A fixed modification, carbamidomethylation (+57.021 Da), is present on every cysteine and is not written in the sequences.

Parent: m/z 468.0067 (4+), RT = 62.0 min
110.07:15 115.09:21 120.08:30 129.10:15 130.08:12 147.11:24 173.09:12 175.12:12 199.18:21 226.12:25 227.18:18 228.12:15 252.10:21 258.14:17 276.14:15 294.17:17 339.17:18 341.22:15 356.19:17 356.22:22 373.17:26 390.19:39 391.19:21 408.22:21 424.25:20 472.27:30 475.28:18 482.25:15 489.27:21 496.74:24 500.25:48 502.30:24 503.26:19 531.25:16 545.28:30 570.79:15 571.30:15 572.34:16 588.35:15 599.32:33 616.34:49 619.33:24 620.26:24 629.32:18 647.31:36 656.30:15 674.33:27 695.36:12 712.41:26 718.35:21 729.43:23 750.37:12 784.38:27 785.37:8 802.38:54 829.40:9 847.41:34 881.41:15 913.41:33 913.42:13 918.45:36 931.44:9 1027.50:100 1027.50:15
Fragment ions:
y1 +K 147.11
y3 +NF 408.22
y4 +H 545.28
y5 +E 674.33
y6 +Q 802.38
y8 +PQ 1027.50
y9^2 +I 570.79
b2 +IL 227.18
b4 +FQ 502.30
b5 +N 616.34
b6 +I 729.43
y1-H2O 129.10
y1-NH3 130.08
y6-H2O 784.38
y6-NH3 785.37
y7-NH3 913.41
b5-NH3 599.32
b6-NH3 712.41
a2 199.18
internal PQ 226.12
internal FQ 276.14
internal NII 341.22
internal QNI 356.19
internal LFQN 503.26
imm H 110.07
imm F 120.08
Matches:
* ILFQNIIPQQEHNFK | 99%
Modified residues: none | Chemical formula: C87H133N23O23 | Calculated mass: 1867.9945 Da | Mass error: +1.7 ppm | Share of listed intensity explained: 47% | Bonds covered: 10 of 14 | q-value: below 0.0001

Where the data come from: Origin (species): Cyprinus carpio. The proteins were cleaved with trypsin. Source instrument: TripleTOF 5600.